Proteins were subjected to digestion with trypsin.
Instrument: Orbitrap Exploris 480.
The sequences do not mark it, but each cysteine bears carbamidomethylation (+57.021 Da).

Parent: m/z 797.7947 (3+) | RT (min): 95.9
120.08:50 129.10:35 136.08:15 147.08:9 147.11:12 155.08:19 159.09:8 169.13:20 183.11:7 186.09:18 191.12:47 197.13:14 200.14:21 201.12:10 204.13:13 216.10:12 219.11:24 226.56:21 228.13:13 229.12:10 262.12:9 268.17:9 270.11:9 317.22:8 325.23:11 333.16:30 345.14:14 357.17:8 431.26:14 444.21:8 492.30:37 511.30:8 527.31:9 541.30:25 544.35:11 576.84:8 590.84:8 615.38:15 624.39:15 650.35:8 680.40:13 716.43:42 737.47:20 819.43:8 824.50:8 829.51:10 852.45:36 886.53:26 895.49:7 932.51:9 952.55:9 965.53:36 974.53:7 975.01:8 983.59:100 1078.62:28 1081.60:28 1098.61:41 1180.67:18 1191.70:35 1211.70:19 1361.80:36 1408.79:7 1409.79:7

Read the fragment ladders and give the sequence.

A neutral mass of 2390.362 Da follows from the precursor at m/z 797.7947 with charge 3+.

y series, C-terminal end first, starting from the mass of water plus a proton (19.018):
y1 147.11: +128.09 = K
y2 204.13: +57.02 = G
y3 317.22: +113.09 = L/I
y4 431.26: +114.04 = N
y5 544.35: +113.09 = L/I
y6 615.38: +71.03 = A
y7 716.43: +101.05 = T
y8 829.51: +113.08 = L/I
y9 886.53: +57.02 = G
y10 983.59: +97.06 = P
y11 1098.61: +115.02 = D
y12 1211.70: +113.09 = L/I
Taking the last y ion from MH+ leaves 1179.67 = residues not identified by this step

Beginning at a proton (1.007), read the b ions from the N-terminus:
b2 197.13: +196.12 = possibly P + V
b3 325.23: +128.10 = K
b4 511.30: +186.07 = W
b5 624.39: +113.09 = L/I
b6 737.47: +113.08 = L/I
b7 824.50: +87.03 = S
b8 952.55: +128.05 = Q
b9 1081.60: +129.05 = E
b10 1180.67: +99.07 = V
b12 1408.79: +228.12 = possibly D + L/I, or E + V

Result: <gap 196.12>KWLLSQEVLDPGLTALNLGK, incomplete where a mass is shown. Mass does not tell L from I, so L stands for either.

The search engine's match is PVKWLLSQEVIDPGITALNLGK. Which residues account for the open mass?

Gap 196.12 -> PV (196.121)
The whole peptide comes to 2390.357 Da, against 2390.362 measured.

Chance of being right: 0.99
Matched peaks:
129.10 → y1-H2O
147.11 → y1
155.08 → internal PG
159.09 → W immonium
169.13 → a2
183.11 → internal LS-H2O
197.13 → b2
200.14 → internal LN-CO
201.12 → internal LS
204.13 → y2
216.10 → internal SQ
228.13 → internal LN
229.12 → internal EV
268.17 → internal PGI
270.11 → internal DPG
317.22 → y3
325.23 → b3
345.14 → internal SQE
357.17 → internal QEV
431.26 → y4
444.21 → internal SQEV
492.30 → y10++
511.30 → b4
527.31 → y5-NH3
541.30 → b9++
544.35 → y5
590.84 → b10++
615.38 → y6
624.39 → b5
716.43 → y7
737.47 → b6
819.43 → y16-NH3++
824.50 → b7
829.51 → y8
886.53 → y9
932.51 → y18-NH3++
952.55 → b8
983.59 → y10
1081.60 → b9
1098.61 → y11
1180.67 → b10
1211.70 → y12
1408.79 → b12
1409.79 → b12 isotope